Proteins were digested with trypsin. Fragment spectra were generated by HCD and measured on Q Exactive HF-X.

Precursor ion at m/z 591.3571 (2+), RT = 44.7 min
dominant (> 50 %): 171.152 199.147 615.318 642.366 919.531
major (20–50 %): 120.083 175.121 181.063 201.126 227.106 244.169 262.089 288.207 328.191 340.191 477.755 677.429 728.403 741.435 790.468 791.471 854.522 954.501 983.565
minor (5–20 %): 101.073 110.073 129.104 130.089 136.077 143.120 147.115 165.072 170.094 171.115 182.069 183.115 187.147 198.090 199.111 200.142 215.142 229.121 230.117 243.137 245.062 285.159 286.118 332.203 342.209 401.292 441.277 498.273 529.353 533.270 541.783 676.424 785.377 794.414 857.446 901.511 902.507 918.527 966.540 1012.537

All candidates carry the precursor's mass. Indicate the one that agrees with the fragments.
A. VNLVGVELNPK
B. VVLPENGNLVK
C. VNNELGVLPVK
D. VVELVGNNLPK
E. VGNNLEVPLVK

D, VVELVGNNLPK. b and y ions with a match: 2 for A, 3 for B, 2 for C, 9 for D and 2 for E.

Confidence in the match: 0.99
Peak labels:
  129.104 y1-H2O
  130.089 y1-NH3
  147.115 y1
  171.152 a2
  199.147 b2
  244.169 y2
  286.118 internal-GNN
  328.191 b3
  342.209 internal-VEL
  441.277 b4
  642.366 y6
  741.435 y7
  854.522 y8
  966.540 y9-NH3
  983.565 y9
Further peaks fit a co-eluting peptide: NM[+15.9949]QNFQLLR [z=2] - y1 175.121, b2 262.089, y2 288.207, y3 401.292, y4 529.353, y5 676.424, y6 790.468, y7 918.527